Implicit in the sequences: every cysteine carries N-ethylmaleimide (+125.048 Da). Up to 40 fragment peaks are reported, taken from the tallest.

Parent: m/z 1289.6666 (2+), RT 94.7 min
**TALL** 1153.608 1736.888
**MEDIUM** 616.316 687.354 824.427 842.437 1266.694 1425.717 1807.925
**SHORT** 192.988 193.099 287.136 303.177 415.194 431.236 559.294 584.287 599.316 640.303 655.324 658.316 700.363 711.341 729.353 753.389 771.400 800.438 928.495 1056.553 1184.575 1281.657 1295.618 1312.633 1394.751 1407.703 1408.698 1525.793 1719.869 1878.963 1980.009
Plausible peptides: {"AITGQQTAAPNMQIPGAQIAGGAQQR": 0.99}
Mods: none
Elemental formula: C107H180N36O36S
Mass error: +4.1 ppm
Intensity explained: 92%
Bond coverage: 16 of 25
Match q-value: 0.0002
Protein: Polyadenylate-binding protein (pAbp, P21187)
Protein positions: 494-519
Species: Drosophila melanogaster
Measured neutral mass: 2577.319 Da
Residues the ladder does not order: A1-Q6, P10-N11, G16-A17, G22-A23, Q25-R26
Peaks accounted for: 287.136 (int TGQ), 303.177 (y2), 415.194 (int TGQQ), 431.236 (y3), 559.294 (y5), 584.287 (int PNMQI), 599.316 (b6), 616.316 (y6), 687.354 (y7), 700.363 (b7), 753.389 (b8-H2O), 771.400 (b8), 800.438 (y8), 824.427 (b9-H2O), 842.437 (b9), 928.495 (y9), 1056.553 (y11), 1153.608 (y12), 1184.575 (b12), 1266.694 (y13), 1295.618 (b13-NH3), 1312.633 (b13), 1394.751 (y14), 1407.703 (b14-H2O), 1408.698 (b14-NH3), 1425.717 (b14), 1525.793 (y15), 1719.869 (y17-NH3), 1736.888 (y17), 1807.925 (y18), 1878.963 (y19), 1980.009 (y20)

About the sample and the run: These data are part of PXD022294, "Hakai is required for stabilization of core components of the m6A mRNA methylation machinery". The sample was taken from Drosophila melanogaster. Sample details: strain: S2R+; material: cells; silac mix: Hakai knockdown (heavy) vs lacZ control knockdown (light), forward. Digestion enzyme: trypsin. These are HCD spectra acquired on Q Exactive Plus.